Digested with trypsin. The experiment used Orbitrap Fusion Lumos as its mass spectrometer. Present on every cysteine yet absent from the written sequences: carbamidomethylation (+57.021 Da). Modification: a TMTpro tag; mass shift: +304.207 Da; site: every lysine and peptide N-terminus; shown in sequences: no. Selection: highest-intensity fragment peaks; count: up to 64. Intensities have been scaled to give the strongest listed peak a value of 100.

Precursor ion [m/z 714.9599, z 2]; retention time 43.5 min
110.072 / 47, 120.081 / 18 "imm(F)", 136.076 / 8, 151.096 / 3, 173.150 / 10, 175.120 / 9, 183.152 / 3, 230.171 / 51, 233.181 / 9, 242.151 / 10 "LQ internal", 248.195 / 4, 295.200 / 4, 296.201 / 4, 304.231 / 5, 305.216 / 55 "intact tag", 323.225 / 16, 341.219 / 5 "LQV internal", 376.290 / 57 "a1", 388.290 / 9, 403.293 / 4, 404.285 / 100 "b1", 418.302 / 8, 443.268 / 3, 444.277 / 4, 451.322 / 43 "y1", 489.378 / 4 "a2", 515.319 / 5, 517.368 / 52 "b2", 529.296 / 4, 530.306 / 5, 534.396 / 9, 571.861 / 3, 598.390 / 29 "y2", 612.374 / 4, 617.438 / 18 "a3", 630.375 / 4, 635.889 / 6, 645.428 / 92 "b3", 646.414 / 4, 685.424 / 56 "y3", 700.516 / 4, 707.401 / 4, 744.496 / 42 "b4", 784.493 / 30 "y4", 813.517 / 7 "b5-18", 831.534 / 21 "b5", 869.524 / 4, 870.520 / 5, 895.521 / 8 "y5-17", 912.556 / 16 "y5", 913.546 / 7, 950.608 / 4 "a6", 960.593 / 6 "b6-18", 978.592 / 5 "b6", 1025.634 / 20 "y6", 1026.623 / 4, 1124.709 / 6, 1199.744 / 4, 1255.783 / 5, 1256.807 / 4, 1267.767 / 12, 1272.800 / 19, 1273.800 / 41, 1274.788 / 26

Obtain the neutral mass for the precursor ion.
1427.905 Da, from (m/z − 1.00728) × 2.

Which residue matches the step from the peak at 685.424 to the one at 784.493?
The two peaks differ by 99.069; this matches valine (V), residue mass 99.068.

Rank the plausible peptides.
VLQVSFK
Match confidence: 99%

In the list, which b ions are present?
b1, b2, b3, b4, b5 and b6.

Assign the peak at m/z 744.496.
m/z 744.496 is due to b4, that is, the first 4 residues (VLQV), charge 1+.